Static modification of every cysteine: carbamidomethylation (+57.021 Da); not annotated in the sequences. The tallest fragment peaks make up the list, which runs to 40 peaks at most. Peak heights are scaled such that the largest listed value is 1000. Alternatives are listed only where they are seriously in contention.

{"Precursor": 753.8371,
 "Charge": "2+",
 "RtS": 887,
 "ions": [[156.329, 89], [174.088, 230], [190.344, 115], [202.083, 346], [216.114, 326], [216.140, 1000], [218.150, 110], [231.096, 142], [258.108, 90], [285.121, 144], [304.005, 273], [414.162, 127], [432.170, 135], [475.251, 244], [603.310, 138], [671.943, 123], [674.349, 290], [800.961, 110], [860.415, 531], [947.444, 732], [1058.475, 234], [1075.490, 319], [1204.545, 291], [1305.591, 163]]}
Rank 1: NSTEQSGEAQGEAAK
Confidence: 0.99
Also possible: none in contention
Monoisotopic mass: 1505.6594 Da | Explained intensity: 68% | Bond coverage: 9 of 14 | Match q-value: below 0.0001 | Protein's organism: Bos taurus | Precursor neutral mass: 1505.660 Da | Order not shown by the fragments: N1-S2, G7-E8, G11-A13, A14-K15
Assigned peaks: y10 (947.44), y9 (860.42), b2 (202.08), y11 (1075.49), y12 (1204.55), y7 (674.35), y5 (475.25), y11-NH3 (1058.48), a2 (174.09), y13 (1305.59), b3-H2O (285.12), TE internal (231.10), y6 (603.31), b4 (432.17), b4-H2O (414.16), y2 (218.15), EQ internal (258.11)

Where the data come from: Sample species: Bos taurus. Recorded for this sample: material: hypothalamic arcuate nucleus. The proteins were cleaved with trypsin. Precursors were fragmented using HCD; instrument: Q Exactive HF.